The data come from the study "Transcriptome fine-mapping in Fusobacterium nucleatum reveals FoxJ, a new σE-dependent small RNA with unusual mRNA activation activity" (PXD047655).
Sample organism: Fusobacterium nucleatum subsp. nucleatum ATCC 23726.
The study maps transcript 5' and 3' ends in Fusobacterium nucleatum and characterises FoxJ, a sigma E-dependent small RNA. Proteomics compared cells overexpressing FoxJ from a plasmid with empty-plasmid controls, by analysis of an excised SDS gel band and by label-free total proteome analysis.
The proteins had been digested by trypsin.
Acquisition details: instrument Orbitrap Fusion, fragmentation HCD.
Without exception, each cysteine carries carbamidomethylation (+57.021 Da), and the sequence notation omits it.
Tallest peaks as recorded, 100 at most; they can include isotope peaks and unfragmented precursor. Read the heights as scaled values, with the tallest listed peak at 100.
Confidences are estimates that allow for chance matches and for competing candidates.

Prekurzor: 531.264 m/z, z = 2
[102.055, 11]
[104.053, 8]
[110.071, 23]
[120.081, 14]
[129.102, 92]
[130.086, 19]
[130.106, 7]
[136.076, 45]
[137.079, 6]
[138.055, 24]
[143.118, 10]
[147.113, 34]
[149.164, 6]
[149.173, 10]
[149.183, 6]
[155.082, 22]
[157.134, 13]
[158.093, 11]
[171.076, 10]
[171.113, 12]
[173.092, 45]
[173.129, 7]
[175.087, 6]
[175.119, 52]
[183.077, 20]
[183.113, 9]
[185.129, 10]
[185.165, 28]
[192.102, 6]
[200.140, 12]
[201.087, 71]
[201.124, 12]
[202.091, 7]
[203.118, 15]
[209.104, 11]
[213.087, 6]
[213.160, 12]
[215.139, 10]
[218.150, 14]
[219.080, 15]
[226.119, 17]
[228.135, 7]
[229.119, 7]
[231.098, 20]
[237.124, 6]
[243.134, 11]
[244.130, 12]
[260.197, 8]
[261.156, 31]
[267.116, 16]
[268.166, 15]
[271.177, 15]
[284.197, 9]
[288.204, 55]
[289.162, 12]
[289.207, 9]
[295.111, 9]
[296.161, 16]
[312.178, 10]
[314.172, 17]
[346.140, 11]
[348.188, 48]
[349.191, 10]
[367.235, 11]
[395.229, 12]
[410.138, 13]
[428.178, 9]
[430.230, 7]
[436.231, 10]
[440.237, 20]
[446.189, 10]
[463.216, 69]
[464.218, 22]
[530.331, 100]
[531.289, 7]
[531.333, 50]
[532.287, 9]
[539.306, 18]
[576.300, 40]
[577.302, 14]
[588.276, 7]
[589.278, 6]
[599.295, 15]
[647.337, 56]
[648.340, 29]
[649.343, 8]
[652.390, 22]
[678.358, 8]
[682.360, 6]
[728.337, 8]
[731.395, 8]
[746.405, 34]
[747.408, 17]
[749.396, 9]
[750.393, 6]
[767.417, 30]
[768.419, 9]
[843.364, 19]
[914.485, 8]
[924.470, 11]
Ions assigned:
* 175.12 = y1 +R
* 312.18 = y2 +H
* 440.24 = y3 +Q
* 539.31 = y4 +V
* 652.39 = y5 +L
* 767.42 = y6 +D
* 914.49 = y7 +F
* 295.11 = b2 +M[Oxidation]F
* 410.14 = b3 +D
* 158.09 = y1-NH3
* 346.14 = b3-CH4SO
* 267.12 = a2
* 104.05 = Imm-M
* 110.07 = Imm-H
* 120.08 = Imm-F
* 768.42 = y6 M+1
Proposed sequence: M[Oxidation]FDLVQHR
How sure: almost certain
Mods: oxidation on M1
Calculated mass: 1060.5124 Da
Matched intensity: 15%
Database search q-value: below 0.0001
Measured neutral mass: 1060.513 Da